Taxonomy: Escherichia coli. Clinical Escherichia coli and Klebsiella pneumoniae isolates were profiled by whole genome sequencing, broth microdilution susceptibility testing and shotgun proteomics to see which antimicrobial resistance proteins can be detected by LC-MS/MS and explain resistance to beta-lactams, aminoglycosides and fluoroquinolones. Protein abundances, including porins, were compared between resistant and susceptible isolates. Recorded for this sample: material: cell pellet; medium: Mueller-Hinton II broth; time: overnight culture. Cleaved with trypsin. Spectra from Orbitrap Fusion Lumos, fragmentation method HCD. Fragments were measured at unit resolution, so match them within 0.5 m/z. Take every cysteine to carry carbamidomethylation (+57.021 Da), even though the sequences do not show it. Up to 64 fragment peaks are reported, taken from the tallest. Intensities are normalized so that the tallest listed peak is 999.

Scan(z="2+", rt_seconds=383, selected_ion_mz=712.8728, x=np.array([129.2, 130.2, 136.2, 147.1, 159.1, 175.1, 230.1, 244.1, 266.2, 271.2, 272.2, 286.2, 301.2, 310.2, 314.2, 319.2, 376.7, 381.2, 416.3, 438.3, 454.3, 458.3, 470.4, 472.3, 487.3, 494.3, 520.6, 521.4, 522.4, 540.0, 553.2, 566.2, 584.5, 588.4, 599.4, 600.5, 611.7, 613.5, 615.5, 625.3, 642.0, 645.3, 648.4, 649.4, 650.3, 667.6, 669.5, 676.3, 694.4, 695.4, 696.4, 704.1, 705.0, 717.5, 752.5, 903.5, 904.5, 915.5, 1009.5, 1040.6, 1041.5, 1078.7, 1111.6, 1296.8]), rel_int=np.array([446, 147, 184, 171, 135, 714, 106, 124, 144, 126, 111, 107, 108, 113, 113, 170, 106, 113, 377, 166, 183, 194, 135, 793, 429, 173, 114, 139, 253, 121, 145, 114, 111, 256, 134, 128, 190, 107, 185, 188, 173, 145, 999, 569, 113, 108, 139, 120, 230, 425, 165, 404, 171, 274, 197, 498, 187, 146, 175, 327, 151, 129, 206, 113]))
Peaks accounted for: y1 175.1, y3 416.3, y5 588.4, y6 717.5, y7 903.5, y8 1040.6, y9 1111.6, y11 1296.8, b3 314.2, b5 522.4, b9 1009.5, a5 494.3, a3 or y2-NH3 286.2, p-H2O++ 704.1, immonium W 159.1, y7 13C 904.5, y8 13C 1041.5
Candidates, best first:
1. KGQAHWEGDIKR, probability 99%
Molecular formula: C62H97N21O18
Calculated mass: 1423.7320 Da
Mass error: -0.7 ppm
Share of listed intensity explained: 32%
Protein match: Peroxiredoxin OsmC (osmC, P0C0L2)
Protein positions: 6-17
Neutral mass: 1423.731 Da
Order taken from the database: G2-Q3, G8-D9, I10-K11